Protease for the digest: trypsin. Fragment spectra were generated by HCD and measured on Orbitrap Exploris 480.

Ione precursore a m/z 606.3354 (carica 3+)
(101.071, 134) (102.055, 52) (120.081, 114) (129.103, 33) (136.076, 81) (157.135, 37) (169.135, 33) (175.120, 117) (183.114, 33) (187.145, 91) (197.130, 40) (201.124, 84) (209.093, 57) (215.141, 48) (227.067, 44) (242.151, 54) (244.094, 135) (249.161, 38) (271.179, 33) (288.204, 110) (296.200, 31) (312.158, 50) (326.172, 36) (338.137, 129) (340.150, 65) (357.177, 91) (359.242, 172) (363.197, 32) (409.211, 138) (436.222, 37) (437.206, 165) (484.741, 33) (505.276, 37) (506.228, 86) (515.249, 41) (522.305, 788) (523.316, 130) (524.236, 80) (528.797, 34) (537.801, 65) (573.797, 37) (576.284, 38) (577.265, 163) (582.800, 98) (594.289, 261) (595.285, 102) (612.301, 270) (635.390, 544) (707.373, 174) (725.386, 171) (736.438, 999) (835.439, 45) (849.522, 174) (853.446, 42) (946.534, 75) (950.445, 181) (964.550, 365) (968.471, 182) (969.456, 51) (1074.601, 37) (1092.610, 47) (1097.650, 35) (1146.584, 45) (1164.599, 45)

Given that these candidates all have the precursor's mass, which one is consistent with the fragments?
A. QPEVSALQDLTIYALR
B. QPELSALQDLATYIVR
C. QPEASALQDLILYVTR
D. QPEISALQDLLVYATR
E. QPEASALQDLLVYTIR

Answer: A
How many b and y ions match? 13 for A, 1 for B, 1 for C, 1 for D and 2 for E.

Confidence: high
Annotation:
a1 101.071
imm(E) 102.055
imm(Y) 136.076
y1 175.120
LT-CO internal 187.145
LT-H2O internal 197.130
b2-NH3 209.093
LT internal 215.141
LQ internal 242.151
QD internal 244.094
y2-NH3 271.179
y2 288.204
PEV internal 326.172
b3-NH3 338.137
LQD internal 357.177
y3 359.242
b4-H2O 436.222
b4-NH3 437.206
y4-NH3 505.276
y4 522.305
b5-NH3 524.236
y9-H2O(2+) 537.801
b6-H2O 594.289
b6 612.301
y5 635.390
b7-H2O 707.373
b7 725.386
y6 736.438
b8-H2O 835.439
y7 849.522
b8 853.446
y8-H2O 946.534
y8 964.550
b9 968.471
y9-H2O 1074.601
y9 1092.610
b11-H2O 1164.599